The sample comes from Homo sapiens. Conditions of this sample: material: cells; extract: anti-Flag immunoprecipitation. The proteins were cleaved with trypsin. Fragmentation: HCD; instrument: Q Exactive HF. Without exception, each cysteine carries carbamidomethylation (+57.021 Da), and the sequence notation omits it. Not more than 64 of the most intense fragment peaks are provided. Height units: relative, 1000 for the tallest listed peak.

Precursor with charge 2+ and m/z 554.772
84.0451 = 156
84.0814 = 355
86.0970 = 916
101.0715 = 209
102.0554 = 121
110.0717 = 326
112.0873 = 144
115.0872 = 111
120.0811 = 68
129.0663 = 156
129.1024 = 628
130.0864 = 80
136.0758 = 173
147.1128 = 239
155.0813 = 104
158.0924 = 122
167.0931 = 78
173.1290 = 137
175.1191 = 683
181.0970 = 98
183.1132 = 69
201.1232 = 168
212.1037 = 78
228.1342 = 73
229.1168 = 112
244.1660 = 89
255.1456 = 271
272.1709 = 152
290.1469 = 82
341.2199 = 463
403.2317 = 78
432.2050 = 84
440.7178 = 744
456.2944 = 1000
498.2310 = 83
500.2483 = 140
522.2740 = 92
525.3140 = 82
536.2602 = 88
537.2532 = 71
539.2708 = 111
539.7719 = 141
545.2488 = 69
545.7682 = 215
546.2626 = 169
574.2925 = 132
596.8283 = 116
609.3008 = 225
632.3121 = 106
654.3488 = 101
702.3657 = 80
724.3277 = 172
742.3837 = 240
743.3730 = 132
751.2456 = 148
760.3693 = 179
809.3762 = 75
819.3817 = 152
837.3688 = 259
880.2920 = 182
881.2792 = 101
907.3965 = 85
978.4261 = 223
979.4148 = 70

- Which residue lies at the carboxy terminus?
  R, that is, arginine.

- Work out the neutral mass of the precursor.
  In daltons, 1107.529, from (m/z − 1.00728) × 2.

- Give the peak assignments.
  - 175.12: y1
- 272.17: y2
- 522.27: y4
- 609.30: y5
- 724.33: y6
- 440.72: y7²⁺
- 498.23: y8²⁺
- 229.12: b2
- 500.25: b4
- 837.37: b7
- 158.09: y1-NH3
- 255.15: y2-NH3
- 432.21: y7-NH3²⁺
- 978.43: y8-NH3
- 201.12: a2
- 809.38: a7
- 545.77: parent-H2O²⁺
- 546.26: parent-NH3²⁺
- 86.10: imm L/I
- 112.09: imm R-NH3
- 136.08: imm Y

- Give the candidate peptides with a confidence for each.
  1. IDRDSYSPR (confidence 99%)